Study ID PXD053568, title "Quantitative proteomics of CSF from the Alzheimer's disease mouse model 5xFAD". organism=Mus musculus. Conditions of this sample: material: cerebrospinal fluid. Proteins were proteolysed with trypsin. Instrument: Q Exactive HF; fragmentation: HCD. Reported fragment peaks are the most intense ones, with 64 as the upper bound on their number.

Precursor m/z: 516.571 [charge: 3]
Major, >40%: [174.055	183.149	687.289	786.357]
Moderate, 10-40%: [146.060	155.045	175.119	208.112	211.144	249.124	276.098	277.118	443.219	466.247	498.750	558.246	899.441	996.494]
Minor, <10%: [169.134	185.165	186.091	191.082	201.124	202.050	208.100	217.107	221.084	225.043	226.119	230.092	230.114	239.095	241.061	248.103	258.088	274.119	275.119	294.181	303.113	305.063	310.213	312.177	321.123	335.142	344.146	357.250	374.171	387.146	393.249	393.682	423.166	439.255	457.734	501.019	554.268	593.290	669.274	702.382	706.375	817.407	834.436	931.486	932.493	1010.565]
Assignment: GW[Dioxidation]FEPIVEDMHR - high, 90%
Elemental formula: C69H98N18O21S
Explained intensity: 59%
Backbone bonds with an ion: 10 of 11
Source protein: Apolipoprotein E (Apoe, P08226)
Protein positions: 273-284
Organism: Mus musculus
Neutral mass: 1546.691 Da
Peak identities: 175.119 is y1, 183.149 is internal PI-CO, 211.144 is internal PI, 248.103 is a2, 249.124 is internal FE-CO, 258.088 is b2-H2O, 276.098 is b2, 277.118 is internal FE, 310.213 is internal PIV, 312.177 is y2, 335.142 is y5-H2O²⁺, 344.146 is y5²⁺, 374.171 is internal FEP, 393.682 is y6²⁺, 423.166 is b3, 439.255 is internal EPIV, 443.219 is y3, 498.750 is y8²⁺, 554.268 is y9-H2O²⁺, 558.246 is y4, 669.274 is y5-H2O, 687.289 is y5, 786.357 is y6, 899.441 is y7, 996.494 is y8